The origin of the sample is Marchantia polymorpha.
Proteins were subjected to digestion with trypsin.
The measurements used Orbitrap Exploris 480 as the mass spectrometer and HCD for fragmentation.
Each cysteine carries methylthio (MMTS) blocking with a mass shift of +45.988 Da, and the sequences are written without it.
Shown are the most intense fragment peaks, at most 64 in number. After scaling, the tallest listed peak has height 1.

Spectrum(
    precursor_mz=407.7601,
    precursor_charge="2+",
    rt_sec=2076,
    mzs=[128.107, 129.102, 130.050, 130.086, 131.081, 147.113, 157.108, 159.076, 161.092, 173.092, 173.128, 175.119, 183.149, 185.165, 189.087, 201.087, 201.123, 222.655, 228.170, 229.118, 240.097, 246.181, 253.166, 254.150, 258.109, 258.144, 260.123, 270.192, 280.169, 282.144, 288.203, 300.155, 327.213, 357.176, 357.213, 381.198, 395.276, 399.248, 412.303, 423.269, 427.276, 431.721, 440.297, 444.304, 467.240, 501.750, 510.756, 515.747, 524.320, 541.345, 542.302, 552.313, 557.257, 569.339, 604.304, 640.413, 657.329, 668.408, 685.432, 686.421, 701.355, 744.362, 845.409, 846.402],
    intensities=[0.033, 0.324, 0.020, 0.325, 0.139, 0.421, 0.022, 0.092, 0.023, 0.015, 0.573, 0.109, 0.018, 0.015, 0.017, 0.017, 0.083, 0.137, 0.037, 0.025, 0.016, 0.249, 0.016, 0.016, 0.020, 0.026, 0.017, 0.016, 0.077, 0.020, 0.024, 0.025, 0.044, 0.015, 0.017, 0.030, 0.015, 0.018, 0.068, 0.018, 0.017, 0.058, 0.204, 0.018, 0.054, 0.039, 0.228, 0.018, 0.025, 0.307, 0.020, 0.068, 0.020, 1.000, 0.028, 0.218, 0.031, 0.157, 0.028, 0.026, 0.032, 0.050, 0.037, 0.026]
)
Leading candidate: RLGLEVK (prob. 98%)
Calculated monoisotopic mass: 813.5072 Da
Mass error: -2.0 ppm
Cleavages seen: 5 of 6
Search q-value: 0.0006
Measured neutral mass: 813.506 Da
Residues whose order the peaks leave open: R1-L2
What each peak is: b5 at 569.339, y1 at 147.113, y1-NH3 at 130.086, y1-H2O at 129.102, a5 at 541.345, y2 at 246.181, a6 at 640.413, b4 at 440.297, b6 at 668.408, internal EV-CO at 201.123, b5-NH3 at 552.313, a4 at 412.303, b3 at 327.213, y2-H2O at 228.170, internal EV at 229.118, internal GLE at 300.155, internal GLE-H2O at 282.144, b4-NH3 at 423.269, p-NH3++ at 399.248, y3-H2O at 357.213, b2-NH3 at 253.166, b2 at 270.192